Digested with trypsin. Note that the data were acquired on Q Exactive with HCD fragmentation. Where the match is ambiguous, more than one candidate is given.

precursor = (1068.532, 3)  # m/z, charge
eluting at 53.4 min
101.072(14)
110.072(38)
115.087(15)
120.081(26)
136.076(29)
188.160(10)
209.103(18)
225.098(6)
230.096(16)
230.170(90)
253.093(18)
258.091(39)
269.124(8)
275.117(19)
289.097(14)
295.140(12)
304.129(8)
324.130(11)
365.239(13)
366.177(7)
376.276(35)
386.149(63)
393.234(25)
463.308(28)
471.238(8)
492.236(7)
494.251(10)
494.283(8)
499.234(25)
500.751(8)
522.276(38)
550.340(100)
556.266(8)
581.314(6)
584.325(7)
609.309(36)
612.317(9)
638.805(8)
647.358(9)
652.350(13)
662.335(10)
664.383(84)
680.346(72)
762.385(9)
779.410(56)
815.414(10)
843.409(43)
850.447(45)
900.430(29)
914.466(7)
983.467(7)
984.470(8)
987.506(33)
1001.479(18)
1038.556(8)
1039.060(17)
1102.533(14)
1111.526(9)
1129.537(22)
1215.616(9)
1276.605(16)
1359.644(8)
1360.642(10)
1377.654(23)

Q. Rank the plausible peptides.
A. [TMT6plex]-YESAYGTQFTPC[Carbamidomethyl]QLLLDHAN[Deamidated]NSSK[TMT6plex] (near certain, 98%)

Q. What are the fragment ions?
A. 376.276: y1 | 463.308: y2 | 550.340: y3 | 664.383: y4 | 779.410: y5 | 850.447: y6 | 987.506: y7 | 1102.533: y8 | 1215.616: y9 | 393.234: b1 | 522.276: b2 | 609.309: b3 | 680.346: b4 | 843.409: b5 | 900.430: b6 | 1001.479: b7 | 1129.537: b8 | 1276.605: b9 | 1377.654: b10 | 647.358: y4-NH3 | 762.385: y5-NH3 | 662.335: b4-H2O | 983.467: b7-H2O | 1111.526: b8-H2O | 1359.644: b10-H2O | 365.239: a1 | 494.283: a2 | 581.314: a3 | 652.350: a4 | 815.414: a5 | 209.103: HA internal | 225.098: DH-CO internal | 230.096: PC[Carbamidomethyl]-CO internal | 253.093: DH internal | 258.091: PC[Carbamidomethyl] internal | 289.097: C[Carbamidomethyl]Q internal | 324.130: DHA internal | 366.177: LDH internal | 386.149: PC[Carbamidomethyl]Q internal | 499.234: PC[Carbamidomethyl]QL internal | 612.317: PC[Carbamidomethyl]QLL internal | 101.072: Imm-Q | 110.072: Imm-H | 120.081: Imm-F | 136.076: Imm-Y | 230.170: whole tag | 984.470: b7-H2O M+1 | 1360.642: b10-H2O M+1

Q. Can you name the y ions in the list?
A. y1, y2, y3, y4, y5, y6, y7, y8 and y9.

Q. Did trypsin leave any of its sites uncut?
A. Count: 0.